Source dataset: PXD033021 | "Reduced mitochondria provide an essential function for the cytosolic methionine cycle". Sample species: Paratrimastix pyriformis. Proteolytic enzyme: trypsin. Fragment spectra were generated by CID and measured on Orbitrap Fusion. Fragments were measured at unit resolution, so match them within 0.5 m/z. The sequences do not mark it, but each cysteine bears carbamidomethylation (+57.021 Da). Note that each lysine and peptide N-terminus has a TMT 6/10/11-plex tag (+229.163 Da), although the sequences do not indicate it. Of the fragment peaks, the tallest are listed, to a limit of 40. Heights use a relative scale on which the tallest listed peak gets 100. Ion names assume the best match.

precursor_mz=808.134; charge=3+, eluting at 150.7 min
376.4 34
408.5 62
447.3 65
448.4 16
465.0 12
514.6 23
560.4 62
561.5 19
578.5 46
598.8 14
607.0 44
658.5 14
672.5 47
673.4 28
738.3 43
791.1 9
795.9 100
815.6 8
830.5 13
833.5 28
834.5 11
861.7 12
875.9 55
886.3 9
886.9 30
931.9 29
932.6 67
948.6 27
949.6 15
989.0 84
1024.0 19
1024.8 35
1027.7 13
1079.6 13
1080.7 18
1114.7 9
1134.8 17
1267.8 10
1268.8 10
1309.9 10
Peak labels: b10++ = 795.9; b13++ = 989.0; y2 = 447.3; y3 = 560.4; b3++ = 408.5; b11++ = 875.9; a2 or b8++ = 672.5; b6++ = 578.5; b7++ = 607.0; b9++ = 738.3; y1 = 376.4; b12++ = 931.9; y5 = 833.5; y6 = 948.6; b5++ = 514.6; y3 isotope = 561.5; b14++ = 1024.0; y2 isotope = 448.4; y6 isotope = 949.6; b5 = 1027.7; y7 = 1079.6; b4++ = 465.0; y5 isotope = 834.5; y9 = 1267.8; b3 = 815.6
First choice: KIDIVQGMMDCLLAK
Chance of being right: 0.99
Elemental formula: C98[13C]12H191N22[15N]3O28S3
Matched intensity: 75%
Protein match: rRNA-processing protein FCF1 (PAPYR_3658, A0ABQ8UU60)
Position in protein: 81-95
Species: Paratrimastix pyriformis